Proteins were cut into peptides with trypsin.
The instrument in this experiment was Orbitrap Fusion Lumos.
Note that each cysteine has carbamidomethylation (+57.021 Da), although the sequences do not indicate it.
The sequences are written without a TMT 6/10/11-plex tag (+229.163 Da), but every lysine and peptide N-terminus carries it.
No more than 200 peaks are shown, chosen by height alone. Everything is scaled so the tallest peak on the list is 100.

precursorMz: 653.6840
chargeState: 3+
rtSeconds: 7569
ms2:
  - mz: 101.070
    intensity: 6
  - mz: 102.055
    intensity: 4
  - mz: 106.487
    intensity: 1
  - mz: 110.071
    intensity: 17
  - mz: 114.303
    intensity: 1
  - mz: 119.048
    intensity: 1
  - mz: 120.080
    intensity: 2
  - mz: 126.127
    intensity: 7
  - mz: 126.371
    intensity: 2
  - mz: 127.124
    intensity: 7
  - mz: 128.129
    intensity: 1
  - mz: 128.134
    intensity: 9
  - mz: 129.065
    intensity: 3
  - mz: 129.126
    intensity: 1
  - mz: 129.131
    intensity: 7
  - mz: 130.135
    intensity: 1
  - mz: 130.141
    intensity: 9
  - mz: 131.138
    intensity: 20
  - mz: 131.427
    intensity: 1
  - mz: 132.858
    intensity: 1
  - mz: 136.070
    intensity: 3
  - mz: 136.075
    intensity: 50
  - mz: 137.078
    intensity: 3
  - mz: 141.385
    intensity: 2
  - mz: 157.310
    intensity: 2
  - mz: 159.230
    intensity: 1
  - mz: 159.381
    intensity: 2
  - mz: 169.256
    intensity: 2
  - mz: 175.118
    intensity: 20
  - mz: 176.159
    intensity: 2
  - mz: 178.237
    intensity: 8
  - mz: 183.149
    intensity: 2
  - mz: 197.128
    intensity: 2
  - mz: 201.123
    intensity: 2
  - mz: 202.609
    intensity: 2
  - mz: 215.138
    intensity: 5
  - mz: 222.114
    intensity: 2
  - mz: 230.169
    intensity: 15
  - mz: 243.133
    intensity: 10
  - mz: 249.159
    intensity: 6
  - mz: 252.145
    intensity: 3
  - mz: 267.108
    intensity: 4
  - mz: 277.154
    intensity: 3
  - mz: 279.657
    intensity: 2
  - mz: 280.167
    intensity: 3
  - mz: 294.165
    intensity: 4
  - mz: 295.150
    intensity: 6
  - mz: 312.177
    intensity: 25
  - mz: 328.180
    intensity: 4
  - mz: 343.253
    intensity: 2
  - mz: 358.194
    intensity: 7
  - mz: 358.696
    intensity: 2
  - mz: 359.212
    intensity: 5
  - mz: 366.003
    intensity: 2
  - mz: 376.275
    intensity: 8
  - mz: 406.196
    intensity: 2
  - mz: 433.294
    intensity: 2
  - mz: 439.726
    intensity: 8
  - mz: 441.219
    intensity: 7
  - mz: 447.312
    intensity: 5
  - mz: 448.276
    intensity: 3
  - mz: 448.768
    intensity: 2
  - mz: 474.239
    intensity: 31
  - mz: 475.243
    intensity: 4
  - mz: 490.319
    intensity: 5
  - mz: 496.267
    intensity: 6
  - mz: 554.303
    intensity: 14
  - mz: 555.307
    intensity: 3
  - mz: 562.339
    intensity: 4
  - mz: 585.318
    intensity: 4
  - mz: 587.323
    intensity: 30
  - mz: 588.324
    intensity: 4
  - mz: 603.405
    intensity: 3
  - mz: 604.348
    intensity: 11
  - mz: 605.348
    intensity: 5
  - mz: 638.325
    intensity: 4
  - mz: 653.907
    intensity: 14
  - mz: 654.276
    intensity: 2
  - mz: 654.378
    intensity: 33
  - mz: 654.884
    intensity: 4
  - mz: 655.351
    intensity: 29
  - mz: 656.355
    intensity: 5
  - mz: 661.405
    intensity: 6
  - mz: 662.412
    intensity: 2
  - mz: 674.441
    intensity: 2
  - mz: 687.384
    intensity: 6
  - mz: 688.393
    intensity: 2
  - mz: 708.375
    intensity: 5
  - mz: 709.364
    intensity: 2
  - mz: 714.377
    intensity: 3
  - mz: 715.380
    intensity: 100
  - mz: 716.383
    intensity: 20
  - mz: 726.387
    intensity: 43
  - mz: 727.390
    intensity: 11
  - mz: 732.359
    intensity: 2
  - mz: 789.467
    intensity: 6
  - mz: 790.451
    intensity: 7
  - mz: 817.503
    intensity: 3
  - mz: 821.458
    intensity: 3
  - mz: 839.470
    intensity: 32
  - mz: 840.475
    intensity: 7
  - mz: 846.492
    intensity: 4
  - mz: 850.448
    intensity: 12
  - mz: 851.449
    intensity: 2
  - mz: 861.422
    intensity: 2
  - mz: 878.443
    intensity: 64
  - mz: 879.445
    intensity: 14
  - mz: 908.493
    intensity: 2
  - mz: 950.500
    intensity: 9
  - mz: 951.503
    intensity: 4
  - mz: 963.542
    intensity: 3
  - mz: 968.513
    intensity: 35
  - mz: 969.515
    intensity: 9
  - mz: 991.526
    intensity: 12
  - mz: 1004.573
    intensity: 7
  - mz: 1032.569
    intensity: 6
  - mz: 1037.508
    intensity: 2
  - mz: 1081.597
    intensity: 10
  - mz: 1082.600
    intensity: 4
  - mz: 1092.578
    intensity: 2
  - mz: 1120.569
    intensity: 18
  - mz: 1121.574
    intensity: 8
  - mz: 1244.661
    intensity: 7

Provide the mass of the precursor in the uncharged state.
Taking the proton mass 1.00728 off the m/z and then multiplying by 3 gives 1958.030 Da.

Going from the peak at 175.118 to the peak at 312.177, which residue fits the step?
The residue mass of histidine (H) is 137.059, which matches the gap of 137.059.

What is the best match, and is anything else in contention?
EDIQYLELATLEHR (confidence 0.99)

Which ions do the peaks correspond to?
175.118: y(1) | 312.177: y(2) | 441.219: y(3) | 554.303: y(4) | 655.351: y(5) | 328.180: y(5)²⁺ | 726.387: y(6) | 839.470: y(7) | 968.513: y(8) | 1081.597: y(9) | 1244.661: y(10) | 359.212: b(1) | 474.239: b(2) | 587.323: b(3) | 715.380: b(4) | 878.443: b(5) | 991.526: b(6) | 1120.569: b(7) | 294.165: y(2)-H2O | 295.150: y(2)-NH3 | 638.325: y(5)-NH3 | 708.375: y(6)-H2O | 709.364: y(6)-NH3 | 821.458: y(7)-H2O | 950.500: y(8)-H2O | 861.422: b(5)-NH3 | 687.384: a(4) | 850.448: a(5) | 1092.578: a(7) | 197.128: TL-H2O internal | 215.138: TL internal | 243.133: LE internal | 249.159: YL-CO internal | 267.108: EH internal | 277.154: YL internal | 406.196: YLE internal | 101.070: immonium Q | 102.055: immonium E | 110.071: immonium H | 136.075: immonium Y | 230.169: whole tag | 126.127: reporter ion | 127.124: reporter ion | 128.129: reporter ion | 128.134: reporter ion | 129.126: reporter ion | 129.131: reporter ion | 130.135: reporter ion | 130.141: reporter ion | 131.138: reporter ion | 137.078: immonium Y iso1 | 475.243: b(2) iso1 | 555.307: y(4) iso1 | 588.324: b(3) iso1 | 656.355: y(5) iso1 | 688.393: a(4) iso1 | 716.383: b(4) iso1 | 727.390: y(6) iso1 | 840.475: y(7) iso1 | 851.449: a(5) iso1 | 879.445: b(5) iso1 | 951.503: y(8)-H2O iso1 | 969.515: y(8) iso1 | 1082.600: y(9) iso1 | 1121.574: b(7) iso1

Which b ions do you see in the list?
b1, b2, b3, b4, b5, b6 and b7.

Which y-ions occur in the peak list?
y1, y2, y3, y4, y5, y6, y7, y8, y9 and y10.

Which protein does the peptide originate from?
Coiled-coil domain containing 51 (CCDC51, A0ABI8ALV5), residues 164 to 177.